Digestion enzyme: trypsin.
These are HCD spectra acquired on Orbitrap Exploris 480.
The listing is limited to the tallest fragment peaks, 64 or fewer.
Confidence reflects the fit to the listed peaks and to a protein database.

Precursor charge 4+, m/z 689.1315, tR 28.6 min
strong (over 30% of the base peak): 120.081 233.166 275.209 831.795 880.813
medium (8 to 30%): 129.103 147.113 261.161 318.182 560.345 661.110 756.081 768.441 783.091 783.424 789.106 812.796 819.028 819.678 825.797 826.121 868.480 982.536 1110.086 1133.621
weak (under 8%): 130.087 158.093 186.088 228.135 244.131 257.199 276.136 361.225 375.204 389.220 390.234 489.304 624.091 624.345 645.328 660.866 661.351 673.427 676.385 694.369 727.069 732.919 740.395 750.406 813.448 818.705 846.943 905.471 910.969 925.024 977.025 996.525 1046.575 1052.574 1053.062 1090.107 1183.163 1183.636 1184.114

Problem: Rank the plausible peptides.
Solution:
1. LFGAVSSKDIAEALERQHQIAVDKK (0.99)

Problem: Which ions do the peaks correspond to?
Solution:
831.795  y(23)+++
233.166  a(2)
120.081  Imm-F
275.209  y(2)
880.813  y(24)+++
789.106  y(21)+++
756.081  y(20)+++
129.103  y(1)-H2O
261.161  b(2)
1133.621  y(20)++
868.480  y(15)++
318.182  b(3)
982.536  y(17)++
147.113  y(1)
768.441  y(13)++
560.345  y(5)
1046.575  y(18)++
660.866  y(24)++++
389.220  b(4)
276.136  internal-FGA
727.069  y(19)+++
732.919  y(12)++
1090.107  y(19)++
694.369  b(19)+++
624.345  y(23)++++ isotope
673.427  y(6)
390.234  y(3)
925.024  y(16)++
228.135  internal-GAV
977.025  b(18)++
130.087  y(1)-NH3
905.471  b(9)
624.091  y(23)++++
361.225  a(4)
676.385  y(11)++
489.304  y(4)
375.204  internal-FGAV
257.199  y(2)-H2O
244.131  internal-KD
1183.163  y(21)++